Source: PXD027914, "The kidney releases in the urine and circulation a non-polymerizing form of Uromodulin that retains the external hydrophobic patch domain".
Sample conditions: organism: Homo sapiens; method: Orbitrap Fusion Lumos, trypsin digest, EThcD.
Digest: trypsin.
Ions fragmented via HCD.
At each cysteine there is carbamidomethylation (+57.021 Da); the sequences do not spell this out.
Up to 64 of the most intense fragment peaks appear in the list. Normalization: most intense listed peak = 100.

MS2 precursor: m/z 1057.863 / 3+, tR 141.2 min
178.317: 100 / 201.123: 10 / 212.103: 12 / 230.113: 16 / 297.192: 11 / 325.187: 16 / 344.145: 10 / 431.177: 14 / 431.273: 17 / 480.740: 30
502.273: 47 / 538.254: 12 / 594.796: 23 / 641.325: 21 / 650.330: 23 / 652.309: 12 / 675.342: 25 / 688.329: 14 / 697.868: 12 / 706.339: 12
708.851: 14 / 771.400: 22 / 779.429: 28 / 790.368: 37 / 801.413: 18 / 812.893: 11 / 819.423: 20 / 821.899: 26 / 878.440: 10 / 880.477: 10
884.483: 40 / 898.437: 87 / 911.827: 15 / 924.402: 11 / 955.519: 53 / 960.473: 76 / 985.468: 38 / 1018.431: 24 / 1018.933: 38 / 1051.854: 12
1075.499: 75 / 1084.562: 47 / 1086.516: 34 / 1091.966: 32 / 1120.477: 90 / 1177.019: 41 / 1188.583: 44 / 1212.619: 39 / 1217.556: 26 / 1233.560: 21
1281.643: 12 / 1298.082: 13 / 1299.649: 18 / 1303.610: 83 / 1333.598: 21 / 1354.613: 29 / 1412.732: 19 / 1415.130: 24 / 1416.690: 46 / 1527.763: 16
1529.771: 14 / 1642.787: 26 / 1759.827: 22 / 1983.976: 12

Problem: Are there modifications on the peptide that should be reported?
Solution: No, none to report.

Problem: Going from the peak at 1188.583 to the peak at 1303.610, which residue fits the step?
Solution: Gap of 115.027 observed, consistent with residue mass 115.027 for aspartate (D).

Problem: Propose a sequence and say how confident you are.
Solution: {"GVITREDLAEQSIDDLLDIDGIDEDRAGK": "99%"}

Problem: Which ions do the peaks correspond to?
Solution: y4+ at 431.273; y6+ at 675.342; y7+ at 790.368; y9+ at 960.473; y9++ at 480.740; y10+ at 1075.499; y10++ at 538.254; y11+ at 1188.583; y11++ at 594.796; y12+ at 1303.610; y12++ at 652.309; y13+ at 1416.690; y13++ at 708.851; y14+ at 1529.771; y16+ at 1759.827; b7+ at 771.400; b8+ at 884.483; b9+ at 955.519; b10+ at 1084.562; b11+ at 1212.619; b12+ at 1299.649; b12++ at 650.330; b13+ at 1412.732; b14+ at 1527.763; b15+ at 1642.787; b15++ at 821.899; b16++ at 878.440; b18+ at 1983.976; b12-H2O+ at 1281.643; b12-H2O++ at 641.325; b13-H2O++ at 697.868; b15-H2O++ at 812.893; precursor-H2O+++ at 1051.854; int. SI at 201.123; int. IDD at 344.145; int. SIDD at 431.177

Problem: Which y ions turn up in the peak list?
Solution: y4, y6, y7, y9, y10, y11, y12, y13, y14 and y16.